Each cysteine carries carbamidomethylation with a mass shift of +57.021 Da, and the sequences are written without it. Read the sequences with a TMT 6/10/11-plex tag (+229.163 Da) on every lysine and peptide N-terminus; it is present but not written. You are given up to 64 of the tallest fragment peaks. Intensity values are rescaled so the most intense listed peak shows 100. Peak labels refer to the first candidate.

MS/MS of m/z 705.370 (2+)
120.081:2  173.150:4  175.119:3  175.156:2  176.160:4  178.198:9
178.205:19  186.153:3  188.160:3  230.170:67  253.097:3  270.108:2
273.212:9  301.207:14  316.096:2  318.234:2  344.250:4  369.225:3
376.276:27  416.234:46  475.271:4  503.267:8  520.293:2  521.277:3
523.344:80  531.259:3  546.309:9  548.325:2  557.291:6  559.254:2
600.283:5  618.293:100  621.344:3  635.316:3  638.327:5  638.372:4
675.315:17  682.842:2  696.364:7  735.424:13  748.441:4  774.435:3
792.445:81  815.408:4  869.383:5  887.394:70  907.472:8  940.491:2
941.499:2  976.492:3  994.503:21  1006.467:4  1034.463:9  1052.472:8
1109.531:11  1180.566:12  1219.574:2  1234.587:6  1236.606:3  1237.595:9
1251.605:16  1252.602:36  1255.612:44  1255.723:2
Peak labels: {"376.276": "y1 +K", "523.344": "y2 +F", "638.372": "y3 +D", "735.424": "y4 +P", "792.445": "y5 +G", "907.472": "y6 +D", "994.503": "y7 +S", "1109.531": "y8 +D", "301.207": "b1 +A", "416.234": "b2 +D", "503.267": "b3 +S", "618.293": "b4 +D", "675.315": "b5 +G", "887.394": "b7 +PD", "1034.463": "b8 +F", "621.344": "y3-NH3", "774.435": "y5-H2O", "976.492": "y7-H2O", "600.283": "b4-H2O", "869.383": "b7-H2O", "273.212": "a1", "475.271": "a3", "1006.467": "a8", "696.364": "p-H2O^2+", "270.108": "int(DGP)", "120.081": "F immonium", "230.170": "whole tag"}
Best hit: ADSDGPDFK
Certainty: 99%
PTMs: only the fixed ones
Monoisotopic mass: 1408.7240 Da
Explained intensity: 71%
Cleavages seen: 8 of 8
From protein: Intermembrane lipid transfer protein VPS13C (Vps13c, Q8BX70)
Taxon: Mus musculus
Precursor neutral mass: 1408.725 Da

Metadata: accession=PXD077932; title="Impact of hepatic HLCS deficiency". Organism(s): Mus musculus. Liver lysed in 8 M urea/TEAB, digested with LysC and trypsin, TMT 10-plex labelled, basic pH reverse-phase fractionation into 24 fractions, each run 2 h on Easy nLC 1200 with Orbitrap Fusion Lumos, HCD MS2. Recorded for this sample: run type: fraction series; material: liver; genotype: Hlcs floxed; time: 24 h fasted; tmt mix: eGFP-injected control and iCre-injected Hlcs liver knockout; fraction: 20. The peptides result from digestion with trypsin. MS/MS on Orbitrap Fusion Lumos, fragmentation by HCD.